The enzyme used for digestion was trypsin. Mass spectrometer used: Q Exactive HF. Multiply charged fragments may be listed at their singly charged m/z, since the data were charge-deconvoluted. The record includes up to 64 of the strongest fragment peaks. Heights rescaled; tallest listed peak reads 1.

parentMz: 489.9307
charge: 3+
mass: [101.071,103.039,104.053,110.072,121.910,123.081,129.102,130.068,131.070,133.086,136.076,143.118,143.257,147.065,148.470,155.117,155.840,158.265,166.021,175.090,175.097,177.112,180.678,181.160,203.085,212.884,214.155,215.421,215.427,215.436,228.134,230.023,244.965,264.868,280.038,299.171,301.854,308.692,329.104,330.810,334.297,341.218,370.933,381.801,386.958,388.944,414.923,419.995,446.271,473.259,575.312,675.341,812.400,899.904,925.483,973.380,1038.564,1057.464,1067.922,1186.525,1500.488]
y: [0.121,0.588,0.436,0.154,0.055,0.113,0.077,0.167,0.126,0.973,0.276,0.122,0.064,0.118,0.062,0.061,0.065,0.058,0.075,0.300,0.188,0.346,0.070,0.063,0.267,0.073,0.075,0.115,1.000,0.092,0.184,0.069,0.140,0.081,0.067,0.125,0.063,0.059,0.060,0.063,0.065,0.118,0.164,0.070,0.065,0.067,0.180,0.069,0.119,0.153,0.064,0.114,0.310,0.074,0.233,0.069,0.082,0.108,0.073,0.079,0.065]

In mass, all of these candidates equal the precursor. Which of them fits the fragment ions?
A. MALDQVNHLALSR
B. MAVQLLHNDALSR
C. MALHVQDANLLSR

Which one? B, MAVQLLHNDALSR.

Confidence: almost certain
Matched peaks: 101.071: imm Q, 104.053: imm M, 110.072: imm H, 175.090: a2, 203.085: b2, 299.171: int(AVQ), 341.218: int(VQL), 446.271: y4, 675.341: y6, 812.400: y7, 925.483: y8, 1038.564: y9